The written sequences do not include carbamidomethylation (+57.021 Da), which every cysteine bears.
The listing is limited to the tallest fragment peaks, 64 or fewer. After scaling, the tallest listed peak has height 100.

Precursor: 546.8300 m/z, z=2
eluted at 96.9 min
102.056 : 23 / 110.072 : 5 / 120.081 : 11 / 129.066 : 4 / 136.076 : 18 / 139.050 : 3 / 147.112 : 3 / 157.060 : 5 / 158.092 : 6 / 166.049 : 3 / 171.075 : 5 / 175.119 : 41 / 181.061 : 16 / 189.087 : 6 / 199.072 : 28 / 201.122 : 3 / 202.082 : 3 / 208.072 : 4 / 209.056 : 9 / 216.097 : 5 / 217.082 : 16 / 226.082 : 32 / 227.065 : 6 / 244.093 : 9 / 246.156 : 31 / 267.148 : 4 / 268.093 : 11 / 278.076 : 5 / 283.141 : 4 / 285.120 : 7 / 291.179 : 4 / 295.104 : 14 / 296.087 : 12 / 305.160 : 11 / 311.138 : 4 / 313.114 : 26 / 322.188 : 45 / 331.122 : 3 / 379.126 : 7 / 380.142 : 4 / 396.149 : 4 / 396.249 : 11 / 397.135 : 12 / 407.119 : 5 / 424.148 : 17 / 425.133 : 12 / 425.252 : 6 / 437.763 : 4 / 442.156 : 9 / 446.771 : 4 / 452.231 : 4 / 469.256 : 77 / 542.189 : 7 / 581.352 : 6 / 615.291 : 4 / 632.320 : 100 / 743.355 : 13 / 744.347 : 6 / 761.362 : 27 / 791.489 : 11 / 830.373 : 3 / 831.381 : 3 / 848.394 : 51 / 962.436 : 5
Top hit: LSTPLHVAVR
Probability correct: 40%
Other possibilities: anything else, probability 60%
Peaks accounted for: imm H 110.072 | y1-NH3 158.092 | y1 175.119 | b2 201.122 | y5++ 291.179 | y7++ 396.249 | y8-H2O++ 437.763 | y8++ 446.771 | y5 581.352 | y7 791.489

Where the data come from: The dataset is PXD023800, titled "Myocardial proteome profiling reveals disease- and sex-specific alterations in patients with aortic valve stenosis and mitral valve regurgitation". The material is from Homo sapiens. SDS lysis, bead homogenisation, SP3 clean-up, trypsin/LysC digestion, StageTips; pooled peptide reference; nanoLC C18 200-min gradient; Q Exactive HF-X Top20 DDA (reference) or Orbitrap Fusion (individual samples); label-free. The sample: run type: pooled QC; method: Q Exactive HF-X, label-free data-dependent acquisition, unfractionated. Protease for the digest: trypsin. Spectra were acquired by HCD fragmentation.